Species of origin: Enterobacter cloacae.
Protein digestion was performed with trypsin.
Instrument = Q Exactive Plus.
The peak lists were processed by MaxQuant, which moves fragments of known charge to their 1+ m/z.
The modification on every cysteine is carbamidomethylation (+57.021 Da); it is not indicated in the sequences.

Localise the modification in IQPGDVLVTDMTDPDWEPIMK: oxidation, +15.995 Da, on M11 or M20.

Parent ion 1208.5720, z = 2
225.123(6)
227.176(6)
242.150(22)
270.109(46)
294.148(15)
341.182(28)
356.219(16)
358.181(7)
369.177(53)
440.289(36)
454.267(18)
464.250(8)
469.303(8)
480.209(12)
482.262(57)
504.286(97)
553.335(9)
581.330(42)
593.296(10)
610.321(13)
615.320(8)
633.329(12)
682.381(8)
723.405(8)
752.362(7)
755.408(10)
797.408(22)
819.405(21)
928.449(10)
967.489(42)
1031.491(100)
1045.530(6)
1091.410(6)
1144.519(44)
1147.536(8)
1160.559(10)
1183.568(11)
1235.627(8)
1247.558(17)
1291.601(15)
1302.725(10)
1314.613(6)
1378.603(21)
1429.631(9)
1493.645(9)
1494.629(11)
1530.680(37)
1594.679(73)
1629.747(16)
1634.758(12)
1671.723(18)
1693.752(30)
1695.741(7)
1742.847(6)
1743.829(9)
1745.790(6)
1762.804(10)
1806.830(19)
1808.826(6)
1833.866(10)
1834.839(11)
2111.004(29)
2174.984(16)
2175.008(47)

The site is M20, and the peptide is written IQPGDVLVTDMTDPDWEPIM[+15.9949]K. On the basis of y4 at 504.286, y6 at 819.405 and y8 at 1031.491, the site that fits is M20, not M11.

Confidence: confident
Interpreted peaks: {"225.123": "b2-NH3", "242.150": "b2", "270.109": "internal PGD", "294.148": "y2", "358.181": "internal PIM[+15.9949]", "369.177": "internal PGDV", "440.289": "y4-CH4SO", "482.262": "internal PGDVL", "504.286": "y4", "581.330": "internal PGDVLV", "593.296": "b6-NH3", "610.321": "b6", "615.320": "y5-H2O", "633.329": "y5", "723.405": "b7", "755.408": "y6-CH4SO", "819.405": "y6", "967.489": "y8-CH4SO", "1031.491": "y8", "1183.568": "y10-CH4SO", "1247.558": "y10", "1314.613": "y11-CH4SO", "1378.603": "y11", "1429.631": "y12-CH4SO", "1493.645": "y12", "1530.680": "y13-CH4SO", "1594.679": "y13", "1629.747": "y14-CH4SO", "1693.752": "y14", "1806.830": "y15", "2111.004": "y19-CH4SO", "2175.008": "y19"}